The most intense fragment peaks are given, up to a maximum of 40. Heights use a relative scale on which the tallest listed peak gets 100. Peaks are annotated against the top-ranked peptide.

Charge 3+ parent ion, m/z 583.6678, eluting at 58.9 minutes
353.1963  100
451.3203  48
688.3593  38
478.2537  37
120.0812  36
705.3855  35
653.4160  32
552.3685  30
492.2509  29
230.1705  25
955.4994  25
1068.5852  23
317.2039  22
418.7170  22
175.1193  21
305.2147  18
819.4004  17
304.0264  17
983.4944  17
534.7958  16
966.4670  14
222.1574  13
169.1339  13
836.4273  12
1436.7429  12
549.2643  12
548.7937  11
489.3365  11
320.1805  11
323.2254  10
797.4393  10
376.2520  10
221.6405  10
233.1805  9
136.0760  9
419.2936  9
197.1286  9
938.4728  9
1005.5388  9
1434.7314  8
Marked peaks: 120.0812 immonium F; 305.2147 intact tag; 353.1963 b3 2+; 418.7170 b4 2+; 451.3203 y1; 492.2509 b5 2+; 548.7937 b6 2+; 552.3685 y2; 653.4160 y3; 688.3593 b3-NH3; 705.3855 b3; 819.4004 b4-NH3; 836.4273 b4; 955.4994 a5; 966.4670 b5-NH3; 983.4944 b5
Sequence: [TMTpro]-REDMFITTK[TMTpro] 0.99
Chemical formula: C65[13C]14H131N15[15N]4O22S
Theoretical neutral mass: 1747.9788 Da
Matched intensity: 59%
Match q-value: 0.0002
Neutral mass: 1747.982 Da

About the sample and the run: The sample was sourced from Rattus norvegicus. Recorded for this sample: strain: Wistar (RjHan:WI), male; material: liver; fraction: 1. Protein cleavage by trypsin. Instrument = Q Exactive HF; fragmentation = HCD.